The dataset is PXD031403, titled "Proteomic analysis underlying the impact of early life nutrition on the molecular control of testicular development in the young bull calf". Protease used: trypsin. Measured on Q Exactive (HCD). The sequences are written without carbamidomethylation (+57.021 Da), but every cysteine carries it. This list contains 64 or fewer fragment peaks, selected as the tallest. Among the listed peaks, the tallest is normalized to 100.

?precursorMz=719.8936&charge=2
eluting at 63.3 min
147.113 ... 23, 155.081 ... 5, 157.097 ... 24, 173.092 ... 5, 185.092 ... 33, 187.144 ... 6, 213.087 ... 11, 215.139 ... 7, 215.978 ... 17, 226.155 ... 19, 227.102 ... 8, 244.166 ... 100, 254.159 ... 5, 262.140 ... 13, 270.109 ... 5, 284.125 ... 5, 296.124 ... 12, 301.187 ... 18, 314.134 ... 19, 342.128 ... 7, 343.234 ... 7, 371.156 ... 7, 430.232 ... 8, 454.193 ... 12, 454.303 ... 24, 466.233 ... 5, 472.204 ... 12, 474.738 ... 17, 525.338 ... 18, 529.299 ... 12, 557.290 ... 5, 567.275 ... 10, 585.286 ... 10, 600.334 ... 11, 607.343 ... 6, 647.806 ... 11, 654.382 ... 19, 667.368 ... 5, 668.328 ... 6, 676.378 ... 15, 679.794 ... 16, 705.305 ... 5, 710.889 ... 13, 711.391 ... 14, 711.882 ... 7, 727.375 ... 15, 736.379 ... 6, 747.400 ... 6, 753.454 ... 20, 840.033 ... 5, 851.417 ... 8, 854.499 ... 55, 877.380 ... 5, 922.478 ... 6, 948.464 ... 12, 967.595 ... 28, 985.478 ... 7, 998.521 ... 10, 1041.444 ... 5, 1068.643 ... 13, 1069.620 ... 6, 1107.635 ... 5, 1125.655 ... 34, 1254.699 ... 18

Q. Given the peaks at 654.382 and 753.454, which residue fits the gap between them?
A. The gap comes to 99.072. The residue that fits is valine (V), residue mass 99.068.

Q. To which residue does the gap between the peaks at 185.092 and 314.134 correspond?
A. That is a gap of 129.042, so it matches glutamate (E) (residue mass 129.043).

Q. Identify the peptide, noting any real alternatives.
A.
1. SPEGTLTVEAPLPK (99%)

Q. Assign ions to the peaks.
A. 147.113 (y_1); 157.097 (a_2); 185.092 (b_2); 187.144 (internal TL-CO); 215.139 (internal TL); 226.155 (y_2-H2O); 227.102 (internal PE); 244.166 (y_2); 284.125 (internal PEG); 296.124 (b_3-H2O); 314.134 (b_3); 371.156 (b_4); 454.193 (b_5-H2O); 454.303 (y_4); 472.204 (b_5); 525.338 (y_5); 557.290 (a_6); 567.275 (b_6-H2O); 585.286 (b_6); 654.382 (y_6); 667.368 (y_13-H2O(2+)); 668.328 (b_7-H2O); 676.378 (y_13(2+)); 710.889 (parent-H2O(2+)); 711.391 (parent-H2O(2+) M+1); 753.454 (y_7); 854.499 (y_8); 985.478 (b_10); 1107.635 (y_11-H2O); 1125.655 (y_11); 1254.699 (y_12)

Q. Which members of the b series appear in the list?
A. b2, b3, b4, b5, b6 and b10.

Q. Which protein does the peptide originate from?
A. Heat shock protein beta-1 (HSPB1, Q3T149), residues 154 to 167.

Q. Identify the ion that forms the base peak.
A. Ion y_2 is the peak at m/z 244.166: the last 2 residues (PK), charge 1+.

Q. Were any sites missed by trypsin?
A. No.